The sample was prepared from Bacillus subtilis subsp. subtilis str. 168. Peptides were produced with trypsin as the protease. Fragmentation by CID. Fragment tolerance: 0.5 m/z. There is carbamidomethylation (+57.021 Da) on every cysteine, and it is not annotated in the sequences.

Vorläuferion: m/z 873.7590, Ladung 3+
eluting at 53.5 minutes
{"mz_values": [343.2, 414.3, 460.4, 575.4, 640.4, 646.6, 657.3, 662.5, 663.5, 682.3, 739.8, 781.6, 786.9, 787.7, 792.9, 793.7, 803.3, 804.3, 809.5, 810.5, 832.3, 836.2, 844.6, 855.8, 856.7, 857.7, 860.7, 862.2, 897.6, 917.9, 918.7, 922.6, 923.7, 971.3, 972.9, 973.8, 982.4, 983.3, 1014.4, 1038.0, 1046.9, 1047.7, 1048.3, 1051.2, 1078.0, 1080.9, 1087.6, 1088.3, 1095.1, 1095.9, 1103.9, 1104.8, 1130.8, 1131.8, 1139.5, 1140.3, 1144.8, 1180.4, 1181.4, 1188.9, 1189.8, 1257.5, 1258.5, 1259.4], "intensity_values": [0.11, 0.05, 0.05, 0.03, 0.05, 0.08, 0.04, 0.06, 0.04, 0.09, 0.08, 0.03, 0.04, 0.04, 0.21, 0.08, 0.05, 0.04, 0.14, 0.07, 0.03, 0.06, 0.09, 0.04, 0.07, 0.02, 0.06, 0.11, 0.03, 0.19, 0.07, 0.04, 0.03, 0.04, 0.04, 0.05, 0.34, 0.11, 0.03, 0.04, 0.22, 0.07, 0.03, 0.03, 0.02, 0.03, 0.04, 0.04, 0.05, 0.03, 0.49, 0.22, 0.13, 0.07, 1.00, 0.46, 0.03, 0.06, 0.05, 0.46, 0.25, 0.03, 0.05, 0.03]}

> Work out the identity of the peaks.
460.4 y4; 575.4 y5 +D; 662.5 y6 +S; 809.5 y7 +F; 922.6 y8 +L; 646.6 y11++ +LQK; 682.3 y12++ +A; 739.8 y13++ +D; 860.7 y15++ +NQ; 917.9 y16++ +N; 982.4 y17++ +E; 1046.9 y18++ +E; 1103.9 y19++ +N; 1139.5 y20++ +A; 1188.9 y21++ +V; 792.9 y21+++; 343.2 b3 +NEV; 414.3 b4 +A; 657.3 b6 +NE; 1014.4 b9 +ENN; 1257.5 b11 +QD; 640.4 b6-NH3; 810.5 y7 iso1

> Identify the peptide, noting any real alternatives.
NEVANEENNQDALQKLFSDIATR
Chance of being right: 0.99

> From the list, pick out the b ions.
b3, b4, b6, b9 and b11.

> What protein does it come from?
Large ribosomal subunit protein bL17 (rplQ, P20277), residues 68 to 90.